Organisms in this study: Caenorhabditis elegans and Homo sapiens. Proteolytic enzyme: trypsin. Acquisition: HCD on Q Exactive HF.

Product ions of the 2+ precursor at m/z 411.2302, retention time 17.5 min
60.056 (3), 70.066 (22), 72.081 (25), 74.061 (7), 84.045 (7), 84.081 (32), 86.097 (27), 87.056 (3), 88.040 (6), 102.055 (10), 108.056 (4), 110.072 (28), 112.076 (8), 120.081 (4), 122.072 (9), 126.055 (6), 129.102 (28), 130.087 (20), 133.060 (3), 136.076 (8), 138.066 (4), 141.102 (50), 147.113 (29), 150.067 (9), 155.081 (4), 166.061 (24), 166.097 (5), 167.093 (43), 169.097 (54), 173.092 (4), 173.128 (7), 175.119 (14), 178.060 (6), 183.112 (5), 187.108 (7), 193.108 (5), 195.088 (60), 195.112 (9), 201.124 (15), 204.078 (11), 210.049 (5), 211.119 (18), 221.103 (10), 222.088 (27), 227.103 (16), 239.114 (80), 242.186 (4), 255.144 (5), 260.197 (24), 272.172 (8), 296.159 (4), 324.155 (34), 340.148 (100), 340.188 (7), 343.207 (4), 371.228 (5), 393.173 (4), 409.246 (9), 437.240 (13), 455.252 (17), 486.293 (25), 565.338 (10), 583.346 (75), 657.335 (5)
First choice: THPPELK
Assignment confidence: 98%
Next best: -
Theoretical neutral mass: 820.4443 Da | Mass error: +1.9 ppm | Cleavages seen: 4 of 6 | Source protein: Probable small nuclear ribonucleoprotein G (snr-7, Q9N4G9) | Organism: Caenorhabditis elegans | Order not shown by the fragments: T1-H2, P4-E5
Assignments: 70.07 = immonium P, 74.06 = a1, 84.05 = immonium E-H2O, 84.08 = immonium K-NH3, 86.10 = immonium L/I, 102.06 = immonium E, 110.07 = immonium H, 129.10 = y1-H2O, 130.09 = y1-NH3, 147.11 = y1, 211.12 = a2, 221.10 = b2-H2O, 239.11 = b2, 242.19 = y2-H2O, 260.20 = y2, 324.16 = internal PPE, 340.19 = internal PEL, 371.23 = y3-H2O, 437.24 = internal PPEL, 486.29 = y4, 565.34 = y5-H2O, 583.35 = y5, 657.34 = b6-H2O